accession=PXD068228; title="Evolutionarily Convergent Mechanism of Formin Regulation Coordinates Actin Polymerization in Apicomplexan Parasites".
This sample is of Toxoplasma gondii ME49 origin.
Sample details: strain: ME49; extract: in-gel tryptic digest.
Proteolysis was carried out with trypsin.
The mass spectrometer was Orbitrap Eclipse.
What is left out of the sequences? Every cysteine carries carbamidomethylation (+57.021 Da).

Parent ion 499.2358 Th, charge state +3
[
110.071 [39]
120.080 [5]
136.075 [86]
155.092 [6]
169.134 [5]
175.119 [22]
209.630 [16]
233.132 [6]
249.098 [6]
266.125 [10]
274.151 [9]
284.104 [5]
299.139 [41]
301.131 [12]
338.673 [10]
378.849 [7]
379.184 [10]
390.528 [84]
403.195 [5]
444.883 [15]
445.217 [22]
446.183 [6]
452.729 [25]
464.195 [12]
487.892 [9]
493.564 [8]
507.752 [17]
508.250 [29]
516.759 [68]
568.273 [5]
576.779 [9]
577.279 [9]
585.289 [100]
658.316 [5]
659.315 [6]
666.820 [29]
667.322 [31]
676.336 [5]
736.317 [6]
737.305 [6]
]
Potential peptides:
  YYHQVEEESRR - 99%
PTMs: none
Elemental formula: C64H94N20O22
Monoisotopic mass: 1494.6852 Da
Explained intensity: 90%
Peak labels: 585.289 y9++; 136.075 immonium Y; 390.528 y9+++; 516.759 y8++; 299.139 a2; 110.071 immonium H; 667.322 y10++ iso1; 508.250 y8-NH3++; 666.820 y10++; 452.729 y7++; 175.119 y1; 445.217 y10+++ iso1; 507.752 y8-H2O++; 209.630 y3++; 444.883 y10+++; 464.195 b3; 301.131 YH internal; 266.125 HQ internal; 338.673 y5++; 274.151 y4++; 577.279 y9-NH3++ iso1; 576.779 y9-NH3++; 493.564 precursor-NH3+++; 659.315 y5-NH3; 446.183 b3-H2O; 403.195 y6++; 676.336 y5